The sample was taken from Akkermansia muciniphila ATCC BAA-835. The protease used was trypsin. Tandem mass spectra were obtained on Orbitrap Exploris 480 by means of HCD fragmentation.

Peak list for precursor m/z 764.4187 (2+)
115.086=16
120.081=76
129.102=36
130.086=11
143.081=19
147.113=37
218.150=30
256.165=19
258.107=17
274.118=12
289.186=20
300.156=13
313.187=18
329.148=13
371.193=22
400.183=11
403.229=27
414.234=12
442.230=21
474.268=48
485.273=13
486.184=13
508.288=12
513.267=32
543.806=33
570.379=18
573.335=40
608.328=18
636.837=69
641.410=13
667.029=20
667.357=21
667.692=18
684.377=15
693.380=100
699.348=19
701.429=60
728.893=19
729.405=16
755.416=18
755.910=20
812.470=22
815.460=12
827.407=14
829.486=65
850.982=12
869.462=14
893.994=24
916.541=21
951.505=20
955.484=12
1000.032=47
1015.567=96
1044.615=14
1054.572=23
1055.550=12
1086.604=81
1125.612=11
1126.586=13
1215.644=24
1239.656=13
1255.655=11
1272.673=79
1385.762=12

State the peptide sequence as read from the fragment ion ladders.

For the precursor at m/z 764.4187 in charge state 2+, the neutral mass is 1526.823 Da.

y series, C-terminal end first, starting from the mass of water plus a proton (19.018):
y1 147.113: +128.095 = K
y2 218.150: +71.037 = A
y3 289.186: +71.036 = A
y4 403.229: +114.043 = N
y5 474.268: +71.039 = A
y6 573.335: +99.067 = V
y7 701.429: +128.094 = K
y8 829.486: +128.057 = Q
y9 1015.567: +186.081 = W
y10 1086.604: +71.037 = A
y11 1215.644: +129.040 = E
y12 1272.673: +57.029 = G
y13 1385.762: +113.089 = L/I
MH+ minus the last y ion: 142.07 = a mass that would fit A + A

Reading from the N-terminal end, the b series starts at a proton (1.007):
b2 143.081: +142.074 = a mass that would fit A + A
b3 256.165: +113.084 = L/I
b4 313.187: +57.022 = G
b5 442.230: +129.043 = E
b6 513.267: +71.037 = A
b7 699.348: +186.081 = W
b8 827.407: +128.059 = Q
b10 1054.572: +227.165 = tentatively K + V, order unknown
b11 1125.612: +71.040 = A
b12 1239.656: +114.044 = N
Whole peptide (MH+, less water) minus the last b ion: 270.16 = tentatively N + R, order unknown

So far the sequence reads [142.074 Da]LGEAWQKVANAAK, with masses in place of the unread parts. Read L as L or I.

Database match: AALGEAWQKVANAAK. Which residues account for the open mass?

142.074 Da is AA, whose residues add up to 142.074.
The whole peptide comes to 1526.821 Da, against 1526.823 measured.

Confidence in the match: 0.99
Peaks accounted for: y13(2+) at 693.380, y9 at 1015.567, y10 at 1086.604, y12 at 1272.673, y12(2+) at 636.837, y8 at 829.486, y7 at 701.429, y5 at 474.268, y6 at 573.335, y1 at 147.113, y1-H2O at 129.102, y10(2+) at 543.806, b6 at 513.267, y2 at 218.150, y4 at 403.229, y11 at 1215.644, b10 at 1054.572, y8-NH3 at 812.470, internal ALGE at 371.193, b5 at 442.230, precursor-NH3(2+) at 755.910, y3 at 289.186, b3 at 256.165, b2 at 143.081, b7 at 699.348, y14(2+) at 728.893, b4 at 313.187, precursor-H2O(2+) at 755.416, y11(2+) at 608.328, internal GEA at 258.107, a2 at 115.086, y13-H2O(2+) at 684.377, b8 at 827.407, internal LGE at 300.156, a6 at 485.273, b12 at 1239.656, a5 at 414.234, y9(2+) at 508.288, y13 at 1385.762, b11 at 1125.612, y1-NH3 at 130.086, y12-NH3 at 1255.655